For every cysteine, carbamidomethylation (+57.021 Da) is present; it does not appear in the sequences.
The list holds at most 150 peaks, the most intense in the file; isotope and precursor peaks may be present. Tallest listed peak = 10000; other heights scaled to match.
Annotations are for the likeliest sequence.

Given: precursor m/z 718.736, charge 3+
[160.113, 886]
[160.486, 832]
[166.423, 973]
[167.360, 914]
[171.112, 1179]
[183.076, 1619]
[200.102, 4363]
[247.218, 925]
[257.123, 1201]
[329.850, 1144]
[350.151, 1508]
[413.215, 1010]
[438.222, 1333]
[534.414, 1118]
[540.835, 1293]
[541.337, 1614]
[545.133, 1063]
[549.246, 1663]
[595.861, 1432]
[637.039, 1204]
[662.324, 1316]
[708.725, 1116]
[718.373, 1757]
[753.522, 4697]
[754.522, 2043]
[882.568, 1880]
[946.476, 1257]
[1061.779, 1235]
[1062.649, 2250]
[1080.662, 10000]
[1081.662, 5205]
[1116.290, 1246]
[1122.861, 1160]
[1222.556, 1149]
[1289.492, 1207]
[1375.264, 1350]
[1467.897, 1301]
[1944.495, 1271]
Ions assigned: 753.522: y7; 882.568: y8 +E; 1080.662: y10 +PT; 540.835: y10 2+; 200.102: b2 +AQ; 549.246: b4 +YW; 662.324: b5 +L; 946.476: b9; 1062.649: y10-H2O; 595.861: y11-H2O 2+; 183.076: b2-NH3; 171.112: internal LG; 257.123: internal GAQ; 350.151: internal YW; 541.337: y10 2+ isotope; 754.522: y7 isotope; 1081.662: y10 isotope
Best match: AQYWLGVGAQPTEPVLALLK
Confidence: probable, 90%
Also possible: -
Calculated mass: 2153.1885 Da
Explained intensity: 65%
Bond coverage: 7 of 19
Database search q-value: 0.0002
Protein match: Small ribosomal subunit protein bS16 (rpsP, A0QV37)
Protein's organism: Mycolicibacterium smegmatis
Stretches of unproven order: A1-Q2, Y3-W4, G6-A9, P11-T12, P14-K20

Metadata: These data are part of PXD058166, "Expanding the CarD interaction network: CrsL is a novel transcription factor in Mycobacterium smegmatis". The sample is from Mycolicibacterium smegmatis. Experimental condition: material: cells; genotype: CarD-FLAG; treatment: anhydrotetracycline induction; dose: 1 ng/mL anhydrotetracycline; time: exponential phase (6 h); medium: Middlebrook 7H9 with 0.2% glycerol and 0.05% Tween 80; extract: anti-FLAG immunoprecipitation eluate. The digest was prepared with trypsin. Instrument used: Orbitrap Fusion Lumos. Fragmentation used: HCD.